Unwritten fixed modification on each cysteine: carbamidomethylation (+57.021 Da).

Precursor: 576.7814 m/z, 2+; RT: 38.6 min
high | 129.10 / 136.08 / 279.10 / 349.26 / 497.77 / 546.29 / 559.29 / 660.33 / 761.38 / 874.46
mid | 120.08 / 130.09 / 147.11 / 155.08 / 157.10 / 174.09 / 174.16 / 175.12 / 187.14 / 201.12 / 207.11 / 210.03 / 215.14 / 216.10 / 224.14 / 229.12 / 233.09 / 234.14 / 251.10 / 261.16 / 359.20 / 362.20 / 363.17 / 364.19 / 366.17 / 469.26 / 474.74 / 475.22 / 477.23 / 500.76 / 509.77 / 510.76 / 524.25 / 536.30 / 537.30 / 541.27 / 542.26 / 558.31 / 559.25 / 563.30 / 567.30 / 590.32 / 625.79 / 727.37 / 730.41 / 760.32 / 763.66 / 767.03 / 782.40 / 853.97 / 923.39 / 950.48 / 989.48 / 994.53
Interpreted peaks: y1 (147.11); y3 (261.16); y4 (362.20); y6 (546.29); y7 (660.33); y8 (761.38); y9 (874.46); y10 (989.48); b2 (279.10); y1-H2O (129.10); y1-NH3 (130.09); b4-H2O (475.22); a2 (251.10); a3 (364.19); int(IT-CO) (187.14); int(DI-CO) (201.12); int(IT) (215.14); int(TN) (216.10); int(DI) (229.12); immonium Y (136.08)
Top hit: YDITNPSTGGK
Estimated probability: 99%
Could also be: none found
Chemical formula: C49H77N13O19
Error: +2.1 ppm
Share of listed intensity explained: 52%
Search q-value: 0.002
Taxon: Candida albicans
Order not fixed by the main ion series: P6-S7

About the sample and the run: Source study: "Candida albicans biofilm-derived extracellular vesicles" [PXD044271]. Sample origin: Candida albicans. Biofilm EVs (20 µg protein) lysed in SDS with sonication, TCA precipitated, SP3 bead cleanup, DTT/IAA, Trypsin/Lys-C digestion; nanoLC (PepMap C18) coupled to Q Exactive, data-dependent MS/MS, Mascot search against Swiss-Prot Fungi. Conditions of this sample: strain: SC5314; material: biofilm-derived extracellular vesicles; medium: RPMI 1640 with HEPES; time: 48 h biofilm growth. enzyme=trypsin. Instrument used: Q Exactive HF.